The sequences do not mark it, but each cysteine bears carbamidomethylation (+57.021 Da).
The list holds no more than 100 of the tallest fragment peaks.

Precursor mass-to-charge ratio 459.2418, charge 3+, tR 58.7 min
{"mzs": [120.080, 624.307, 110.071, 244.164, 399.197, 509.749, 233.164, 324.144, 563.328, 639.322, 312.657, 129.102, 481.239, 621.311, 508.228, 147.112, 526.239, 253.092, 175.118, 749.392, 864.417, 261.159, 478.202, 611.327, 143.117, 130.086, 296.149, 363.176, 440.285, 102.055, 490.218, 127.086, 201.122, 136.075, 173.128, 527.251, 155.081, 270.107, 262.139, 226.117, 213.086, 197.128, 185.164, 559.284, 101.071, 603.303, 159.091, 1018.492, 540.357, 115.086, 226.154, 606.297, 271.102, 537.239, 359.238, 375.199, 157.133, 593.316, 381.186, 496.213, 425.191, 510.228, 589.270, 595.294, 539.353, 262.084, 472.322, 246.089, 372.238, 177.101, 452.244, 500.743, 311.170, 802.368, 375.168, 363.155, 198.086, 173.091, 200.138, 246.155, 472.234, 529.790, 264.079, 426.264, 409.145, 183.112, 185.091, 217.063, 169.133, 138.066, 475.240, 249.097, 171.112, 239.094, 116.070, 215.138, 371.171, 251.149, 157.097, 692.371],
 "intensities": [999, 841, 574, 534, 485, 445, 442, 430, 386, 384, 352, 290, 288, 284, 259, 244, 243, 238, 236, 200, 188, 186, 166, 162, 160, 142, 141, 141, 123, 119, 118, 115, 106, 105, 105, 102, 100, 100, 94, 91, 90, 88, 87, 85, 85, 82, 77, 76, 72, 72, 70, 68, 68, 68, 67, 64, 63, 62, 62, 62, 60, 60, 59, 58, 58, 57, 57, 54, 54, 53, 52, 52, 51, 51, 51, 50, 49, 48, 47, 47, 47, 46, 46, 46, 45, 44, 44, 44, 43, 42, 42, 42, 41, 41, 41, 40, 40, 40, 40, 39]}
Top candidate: HWTTLIPQHDK, 0.99
Calculated mass: 1374.7044 Da
Precursor error: -0.6 ppm
Matched intensity: 41%
Cleavages seen: 9 of 10
From protein: Prolyl endopeptidase (LOC115579481, A0A671VTG7)
Protein positions: 375-385
Observed mass: 1374.704 Da
Order not shown by the fragments: H1-W2
Matched peaks: 101.071 imm. Q, 110.071 imm. H, 129.102 y1-18, 130.086 y1-17, 147.112 y1, 159.091 imm. W, 262.139 y2, 296.149 a2, 312.657 y5^2, 324.144 b2, 363.176 int(PQH), 381.186 y3-18, 399.197 y3, 425.191 b3, 478.202 int(PQHD), 508.228 b4-18, 510.228 y4-17, 526.239 b4, 527.251 y4, 606.297 y5-18, 611.327 a5, 621.311 b5-18, 624.307 y5, 639.322 b5

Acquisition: This sample is of Sparus aurata origin. Proteolytic enzyme: trypsin. What were the spectra measured on? Q Exactive.